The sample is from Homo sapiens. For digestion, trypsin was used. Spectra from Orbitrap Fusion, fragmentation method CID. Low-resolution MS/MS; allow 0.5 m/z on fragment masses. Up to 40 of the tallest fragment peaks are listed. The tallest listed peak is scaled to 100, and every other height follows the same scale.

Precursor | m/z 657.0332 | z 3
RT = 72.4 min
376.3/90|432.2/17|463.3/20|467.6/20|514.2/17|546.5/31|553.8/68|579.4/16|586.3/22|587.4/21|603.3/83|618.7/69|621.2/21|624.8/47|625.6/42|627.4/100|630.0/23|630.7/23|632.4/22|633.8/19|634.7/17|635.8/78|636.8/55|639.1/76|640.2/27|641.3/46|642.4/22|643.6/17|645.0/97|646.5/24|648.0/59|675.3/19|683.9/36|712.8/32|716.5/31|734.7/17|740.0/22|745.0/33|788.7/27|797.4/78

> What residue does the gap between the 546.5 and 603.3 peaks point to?
gap=56.8; residue=glycine (G); residue mass=57.0

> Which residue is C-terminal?
The residue is lysine (K).

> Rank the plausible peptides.
(tmt)-LFQSDTNAM(ox)LGK(ac)K(tmt) (confidence 99%)

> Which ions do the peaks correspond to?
[(627.4, "b9^2+"), (376.3, "y1"), (603.3, "y3"), (797.4, "b12^2+"), (553.8, "b8^2+"), (683.9, "b10^2+"), (712.8, "b11^2+"), (716.5, "y4"), (546.5, "y2"), (586.3, "y3-NH3"), (432.2, "y5^2+")]

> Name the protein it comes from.
YEATS domain-containing protein 4 (YEATS4, O95619), residues 120 to 132.